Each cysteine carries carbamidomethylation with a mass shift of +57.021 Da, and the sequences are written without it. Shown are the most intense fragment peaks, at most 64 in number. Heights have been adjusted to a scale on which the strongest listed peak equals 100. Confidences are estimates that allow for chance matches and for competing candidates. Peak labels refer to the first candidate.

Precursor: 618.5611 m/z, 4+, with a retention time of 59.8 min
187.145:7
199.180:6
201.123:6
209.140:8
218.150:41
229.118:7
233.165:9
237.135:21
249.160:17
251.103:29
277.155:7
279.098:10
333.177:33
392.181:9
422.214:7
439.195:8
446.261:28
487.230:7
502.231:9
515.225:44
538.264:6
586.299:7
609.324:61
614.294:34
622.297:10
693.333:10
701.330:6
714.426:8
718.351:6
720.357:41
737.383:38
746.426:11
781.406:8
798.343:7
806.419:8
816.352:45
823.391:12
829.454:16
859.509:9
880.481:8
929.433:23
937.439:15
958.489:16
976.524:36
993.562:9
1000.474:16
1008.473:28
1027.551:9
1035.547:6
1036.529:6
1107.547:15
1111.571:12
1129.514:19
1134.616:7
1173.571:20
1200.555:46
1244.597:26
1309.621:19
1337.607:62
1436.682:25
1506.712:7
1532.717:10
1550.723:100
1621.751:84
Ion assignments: b14 at 1550.72; b15 at 1621.75; b12 at 1337.61; y5 at 609.32; b11 at 1200.56; b7 at 816.35; b4 at 515.23; y6-NH3 at 720.36; y2 at 218.15; y6 at 737.38; b5 at 614.29; y3 at 333.18; a2 at 251.10; y4 at 446.26; b13 at 1436.68; b8 at 929.43; int VH at 237.14; a12 at 1309.62; b10 at 1129.51; int YI-CO at 249.16; b9 at 1000.47; b14-H2O at 1532.72; b2 at 279.10; int YID at 392.18; int VH-CO at 209.14; int HVSD at 439.20; int AHVN at 422.21; int DL at 229.12; a4 at 487.23; a5 at 586.30; b7-H2O at 798.34; int YI at 277.16; y10 at 1134.62; y2-NH3 at 201.12; b6 at 701.33; y9 at 1035.55
Best match: DYVHVSDLAEAHVNALQYIDAK (99%)
Mods: none; Molecular formula: C110H167N29O36; Monoisotopic mass: 2470.2129 Da; Mass error: +1.0 ppm; Explained intensity: 73%; From protein: UDP-glucose 4-epimerase (galE, A0AAE6IVK3); Protein positions: 221-242; Measured neutral mass: 2470.215 Da; Order taken from the database: D1-Y2, V3-H4, A21-K22

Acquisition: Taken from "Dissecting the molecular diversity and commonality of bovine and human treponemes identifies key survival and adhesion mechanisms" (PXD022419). Sample conditions: organism: Treponema phagedenis; material: cell pellet. For digestion, trypsin was used. Instrument of acquisition: Q Exactive.